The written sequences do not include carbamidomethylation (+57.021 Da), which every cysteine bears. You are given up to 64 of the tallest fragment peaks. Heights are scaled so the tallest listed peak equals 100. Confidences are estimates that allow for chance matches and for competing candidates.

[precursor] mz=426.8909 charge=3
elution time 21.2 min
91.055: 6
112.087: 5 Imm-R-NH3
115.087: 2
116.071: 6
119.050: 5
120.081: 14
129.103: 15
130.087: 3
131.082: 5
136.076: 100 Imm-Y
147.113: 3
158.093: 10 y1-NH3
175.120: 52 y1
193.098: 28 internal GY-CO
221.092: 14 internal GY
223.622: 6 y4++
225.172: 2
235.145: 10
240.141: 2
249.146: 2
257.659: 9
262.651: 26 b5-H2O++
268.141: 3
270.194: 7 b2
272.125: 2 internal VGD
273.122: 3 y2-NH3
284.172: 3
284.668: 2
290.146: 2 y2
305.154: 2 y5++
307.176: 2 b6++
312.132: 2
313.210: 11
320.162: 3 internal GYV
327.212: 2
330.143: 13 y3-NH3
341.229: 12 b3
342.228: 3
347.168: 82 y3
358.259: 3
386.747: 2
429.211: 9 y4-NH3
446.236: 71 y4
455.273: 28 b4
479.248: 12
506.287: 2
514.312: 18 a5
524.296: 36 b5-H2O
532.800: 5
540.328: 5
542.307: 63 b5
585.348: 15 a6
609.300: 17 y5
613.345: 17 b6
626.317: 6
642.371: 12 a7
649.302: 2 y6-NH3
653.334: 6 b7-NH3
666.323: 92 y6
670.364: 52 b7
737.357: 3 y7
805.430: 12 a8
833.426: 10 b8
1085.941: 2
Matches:
#1 RIANSAGYVGDR - 99%
Mods: none; Chemical formula: C53H87N19O18; Theoretical neutral mass: 1277.6476 Da; Share of listed intensity explained: 85%; Cleavages seen: 10 of 11; Protein match: BCL-6 corepressor (BCOR, Q6W2J9); Order not fixed by the main ion series: R1-I2

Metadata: Organism of origin: Homo sapiens. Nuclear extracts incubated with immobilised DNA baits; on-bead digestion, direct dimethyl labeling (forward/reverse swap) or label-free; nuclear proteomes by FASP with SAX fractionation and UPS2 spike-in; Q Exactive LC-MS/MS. Conditions of this sample: treatment: SP1 motif DNA; method: label-free; reduction/alkylation: TCEP and MMTS. Proteins were cut into peptides with trypsin. The experiment used HCD for fragmentation.